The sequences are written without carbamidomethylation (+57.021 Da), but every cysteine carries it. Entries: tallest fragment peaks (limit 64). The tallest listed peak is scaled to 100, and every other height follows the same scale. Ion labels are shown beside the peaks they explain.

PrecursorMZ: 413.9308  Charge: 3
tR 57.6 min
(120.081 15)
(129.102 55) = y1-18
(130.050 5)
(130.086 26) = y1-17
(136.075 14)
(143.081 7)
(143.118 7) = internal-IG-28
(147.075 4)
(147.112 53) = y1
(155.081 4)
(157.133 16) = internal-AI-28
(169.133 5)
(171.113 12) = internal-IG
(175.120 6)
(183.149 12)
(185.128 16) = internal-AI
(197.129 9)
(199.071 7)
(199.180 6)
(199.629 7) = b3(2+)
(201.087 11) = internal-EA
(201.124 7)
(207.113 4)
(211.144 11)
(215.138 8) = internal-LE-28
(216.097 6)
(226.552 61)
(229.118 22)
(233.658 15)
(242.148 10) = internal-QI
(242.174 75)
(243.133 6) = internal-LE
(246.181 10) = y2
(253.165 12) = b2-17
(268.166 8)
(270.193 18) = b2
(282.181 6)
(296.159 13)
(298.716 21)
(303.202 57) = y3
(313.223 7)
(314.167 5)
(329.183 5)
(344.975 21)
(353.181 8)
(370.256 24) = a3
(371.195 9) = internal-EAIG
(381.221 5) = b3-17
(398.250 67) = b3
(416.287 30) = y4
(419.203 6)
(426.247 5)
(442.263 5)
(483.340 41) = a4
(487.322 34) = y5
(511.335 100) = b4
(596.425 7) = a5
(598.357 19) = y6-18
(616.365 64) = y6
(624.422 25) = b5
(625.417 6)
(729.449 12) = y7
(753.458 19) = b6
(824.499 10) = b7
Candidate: IRQILEAIGVK [uncertain]; or IRQLLEAIGVK [uncertain]
Mass alone cannot separate the I and L versions.

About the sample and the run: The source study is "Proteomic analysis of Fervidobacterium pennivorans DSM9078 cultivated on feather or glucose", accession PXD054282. The sample analysed here came from Fervidobacterium pennivorans DSM 9078. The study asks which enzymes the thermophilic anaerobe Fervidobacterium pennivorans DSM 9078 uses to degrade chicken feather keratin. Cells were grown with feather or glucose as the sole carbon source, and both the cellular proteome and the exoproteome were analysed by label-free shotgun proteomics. Conditions of this sample: strain: DSM 9078; genome: CP003260. Protein digestion was performed with trypsin. The instrument used was Orbitrap Exploris 480.